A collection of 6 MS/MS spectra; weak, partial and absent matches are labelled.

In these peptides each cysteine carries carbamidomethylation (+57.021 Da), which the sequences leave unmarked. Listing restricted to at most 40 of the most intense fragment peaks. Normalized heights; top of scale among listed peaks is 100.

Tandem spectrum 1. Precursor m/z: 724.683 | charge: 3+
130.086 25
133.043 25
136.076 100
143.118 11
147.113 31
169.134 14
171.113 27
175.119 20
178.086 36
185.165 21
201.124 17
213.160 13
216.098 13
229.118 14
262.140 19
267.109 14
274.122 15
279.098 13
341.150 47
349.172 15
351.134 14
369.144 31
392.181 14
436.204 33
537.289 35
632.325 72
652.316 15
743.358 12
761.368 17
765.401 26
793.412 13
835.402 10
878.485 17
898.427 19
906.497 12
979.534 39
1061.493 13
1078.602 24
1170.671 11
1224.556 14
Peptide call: [+42.0106]-KYDLLCLYYHEPVSSDK
How sure: firm, 99%
What each peak is:
- 130.086: y1-NH3
- 133.043: imm(C(cam))
- 136.076: imm(Y)
- 143.118: a1
- 147.113: y1
- 171.113: b1
- 201.124: internal DL-CO
- 216.098: b3-H2O++
- 229.118: internal DL
- 262.140: y2
- 267.109: internal HE
- 274.122: internal LC
- 279.098: internal YD
- 349.172: y3
- 392.181: internal YDL
- 436.204: y4
- 632.325: y6
- 743.358: y7-H2O
- 761.368: y7
- 835.402: b6
- 898.427: y8
- 1061.493: y9
- 1224.556: y10

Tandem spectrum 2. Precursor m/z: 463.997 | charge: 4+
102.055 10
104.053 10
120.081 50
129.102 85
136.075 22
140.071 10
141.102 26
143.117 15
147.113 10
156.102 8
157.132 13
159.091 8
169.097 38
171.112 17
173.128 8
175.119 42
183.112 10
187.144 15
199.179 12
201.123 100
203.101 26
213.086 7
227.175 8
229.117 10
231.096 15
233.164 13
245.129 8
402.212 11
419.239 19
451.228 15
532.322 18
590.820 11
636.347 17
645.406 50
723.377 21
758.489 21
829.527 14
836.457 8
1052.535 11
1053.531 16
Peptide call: DLTETLKSELSGKFER
How sure: firm, 99%
What each peak is:
- 102.055: imm(E)
- 120.081: imm(F)
- 175.119: y1
- 201.123: a2
- 229.117: b2
- 451.228: y3
- 590.820: y10++
- 636.347: y5
- 723.377: y6
- 836.457: y7
- 1052.535: y9

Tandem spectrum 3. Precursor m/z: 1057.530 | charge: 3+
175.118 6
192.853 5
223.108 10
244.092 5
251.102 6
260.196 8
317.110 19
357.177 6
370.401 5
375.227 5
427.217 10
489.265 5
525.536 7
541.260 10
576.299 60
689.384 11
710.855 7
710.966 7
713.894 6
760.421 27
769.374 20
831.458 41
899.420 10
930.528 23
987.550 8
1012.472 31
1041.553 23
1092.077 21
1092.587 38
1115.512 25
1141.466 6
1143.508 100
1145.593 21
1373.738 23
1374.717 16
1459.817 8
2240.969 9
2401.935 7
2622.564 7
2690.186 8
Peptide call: RSYSSSSGSLMPSLENLDLSQVAAISNDLK isolated at M+1
How sure: fair, 80%
Other candidates: RSYSSSSGSLMPSLEN[+0.9840]LDLSQVAAISNDLK [speculative, 5%]
What each peak is for the first candidate:
- 223.108: internal SY-CO
- 244.092: internal EN
- 251.102: internal SY
- 260.196: y2
- 317.110: internal SND
- 357.177: internal LEN
- 375.227: y3
- 427.217: internal PSLE
- 489.265: y4
- 541.260: internal PSLEN
- 576.299: y5
- 689.384: y6
- 760.421: y7
- 831.458: y8
- 930.528: y9
- 1012.472: b10
- 1041.553: y10-NH3
- 1115.512: a11
- 1143.508: b11
- 1373.738: y13

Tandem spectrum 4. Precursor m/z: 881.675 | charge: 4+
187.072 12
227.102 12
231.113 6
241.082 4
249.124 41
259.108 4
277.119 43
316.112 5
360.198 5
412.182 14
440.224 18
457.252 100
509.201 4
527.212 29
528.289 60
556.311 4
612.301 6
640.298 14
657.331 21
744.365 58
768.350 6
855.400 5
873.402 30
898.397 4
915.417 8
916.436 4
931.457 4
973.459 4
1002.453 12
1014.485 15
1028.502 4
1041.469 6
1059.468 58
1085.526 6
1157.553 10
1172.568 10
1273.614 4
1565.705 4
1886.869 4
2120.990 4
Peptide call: EFLPEGQDIGAFVAEQKVEYTLGEESEAPGQR
How sure: good, 90%
What each peak is:
- 187.072: internal EG
- 227.102: internal PE
- 249.124: a2
- 259.108: b2-H2O
- 277.119: b2
- 316.112: internal GEE
- 360.198: y3
- 412.182: internal PEGQ
- 440.224: y4-NH3
- 457.252: y4
- 527.212: internal PEGQD
- 528.289: y5
- 640.298: y6-NH3
- 657.331: y6
- 744.365: y7
- 855.400: y8-H2O
- 873.402: y8
- 898.397: b8-H2O
- 1002.453: y9
- 1041.469: y10-H2O
- 1059.468: y10
- 1157.553: b11
- 1172.568: y11
- 1273.614: y12
- 1565.705: y14
- 2120.990: y19

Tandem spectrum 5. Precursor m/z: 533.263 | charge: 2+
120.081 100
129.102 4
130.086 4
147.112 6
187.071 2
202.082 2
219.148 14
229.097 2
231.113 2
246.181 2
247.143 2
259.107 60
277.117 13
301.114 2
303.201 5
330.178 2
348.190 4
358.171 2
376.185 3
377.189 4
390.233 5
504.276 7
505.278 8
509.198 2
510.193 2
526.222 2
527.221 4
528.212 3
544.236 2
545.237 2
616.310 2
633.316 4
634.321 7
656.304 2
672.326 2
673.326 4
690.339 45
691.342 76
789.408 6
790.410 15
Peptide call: [+42.0106]-SFVGENSGVK
How sure: firm, 99%
What each peak is:
- 120.081: imm(F)
- 129.102: y1-H2O
- 130.086: y1-NH3
- 147.112: y1
- 187.071: internal GE
- 202.082: internal NS
- 219.148: internal FV-CO
- 246.181: y2
- 247.143: internal FV
- 259.107: b2-H2O
- 277.117: b2
- 301.114: internal GEN
- 303.201: y3
- 348.190: a3
- 358.171: b3-H2O
- 376.185: b3
- 390.233: y4
- 504.276: y5
- 544.236: b5-H2O
- 633.316: y6
- 672.326: y7-H2O
- 690.339: y7
- 789.408: y8

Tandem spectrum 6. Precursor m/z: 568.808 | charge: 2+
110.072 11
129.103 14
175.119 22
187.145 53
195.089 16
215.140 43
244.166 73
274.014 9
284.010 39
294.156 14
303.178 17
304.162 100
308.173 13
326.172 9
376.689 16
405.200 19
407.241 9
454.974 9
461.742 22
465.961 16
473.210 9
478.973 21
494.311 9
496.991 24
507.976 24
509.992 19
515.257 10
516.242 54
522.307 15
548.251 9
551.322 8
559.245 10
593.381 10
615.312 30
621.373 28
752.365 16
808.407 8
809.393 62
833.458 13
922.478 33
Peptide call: TLIGHVPDQ[+0.9840]R
How sure: firm, 99%
What each peak is:
- 110.072: imm(H)
- 175.119: y1
- 187.145: a2
- 195.089: internal GH
- 215.140: b2
- 294.156: internal GHV
- 304.162: y2
- 308.173: internal IGH
- 376.689: y6++
- 405.200: y7++
- 407.241: internal IGHV
- 461.742: y8++
- 494.311: a5
- 516.242: y4
- 522.307: b5
- 593.381: a6
- 615.312: y5
- 621.373: b6
- 752.365: y6
- 809.393: y7
- 833.458: b8
- 922.478: y8

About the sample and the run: Species sampled: Homo sapiens. Digestion: trypsin. Fragmentation was carried out by HCD.